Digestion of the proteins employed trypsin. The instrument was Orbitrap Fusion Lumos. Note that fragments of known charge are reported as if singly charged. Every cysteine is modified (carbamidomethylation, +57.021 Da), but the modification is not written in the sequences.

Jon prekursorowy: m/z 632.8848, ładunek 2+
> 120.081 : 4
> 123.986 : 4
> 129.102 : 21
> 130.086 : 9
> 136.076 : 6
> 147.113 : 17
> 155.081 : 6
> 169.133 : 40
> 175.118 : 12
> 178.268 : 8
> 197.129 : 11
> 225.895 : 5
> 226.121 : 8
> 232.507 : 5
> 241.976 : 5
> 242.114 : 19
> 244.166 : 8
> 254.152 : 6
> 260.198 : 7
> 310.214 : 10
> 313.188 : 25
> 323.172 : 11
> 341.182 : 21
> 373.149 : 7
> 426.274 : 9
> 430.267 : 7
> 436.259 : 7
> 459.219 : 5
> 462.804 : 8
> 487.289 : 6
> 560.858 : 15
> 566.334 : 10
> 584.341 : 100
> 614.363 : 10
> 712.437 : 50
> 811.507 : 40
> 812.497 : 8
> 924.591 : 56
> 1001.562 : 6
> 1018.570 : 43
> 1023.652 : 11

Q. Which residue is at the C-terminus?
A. K = lysine.

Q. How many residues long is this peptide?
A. Peptide length = 13 residues.

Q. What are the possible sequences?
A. SGPVLVKPGPSVK
Confidence: high
Also possible: none

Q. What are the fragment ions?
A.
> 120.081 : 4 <unassigned>
> 123.986 : 4 <unassigned>
> 129.102 : 21 <y1-H2O>
> 130.086 : 9 <y1-NH3>
> 136.076 : 6 <unassigned>
> 147.113 : 17 <y1>
> 155.081 : 6 <int GP>
> 169.133 : 40 <int PV-CO>
> 175.118 : 12 <unassigned>
> 178.268 : 8 <unassigned>
> 197.129 : 11 <int PV>
> 225.895 : 5 <unassigned>
> 226.121 : 8 <unassigned>
> 232.507 : 5 <unassigned>
> 241.976 : 5 <unassigned>
> 242.114 : 19 <b3>
> 244.166 : 8 <unassigned>
> 254.152 : 6 <int GPV>
> 260.198 : 7 <unassigned>
> 310.214 : 10 <int PVL>
> 313.188 : 25 <a4>
> 323.172 : 11 <b4-H2O>
> 341.182 : 21 <b4>
> 373.149 : 7 <unassigned>
> 426.274 : 9 <unassigned>
> 430.267 : 7 <y4>
> 436.259 : 7 <b5-H2O>
> 459.219 : 5 <unassigned>
> 462.804 : 8 <y9(2+)>
> 487.289 : 6 <y5>
> 560.858 : 15 <y11(2+)>
> 566.334 : 10 <y6-H2O>
> 584.341 : 100 <y6>
> 614.363 : 10 <unassigned>
> 712.437 : 50 <y7>
> 811.507 : 40 <y8>
> 812.497 : 8 <unassigned>
> 924.591 : 56 <y9>
> 1001.562 : 6 <unassigned>
> 1018.570 : 43 <unassigned>
> 1023.652 : 11 <y10>

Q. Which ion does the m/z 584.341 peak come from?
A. mz=584.341; ion=y6; description=the last 6 residues (PGPSVK), charge 1+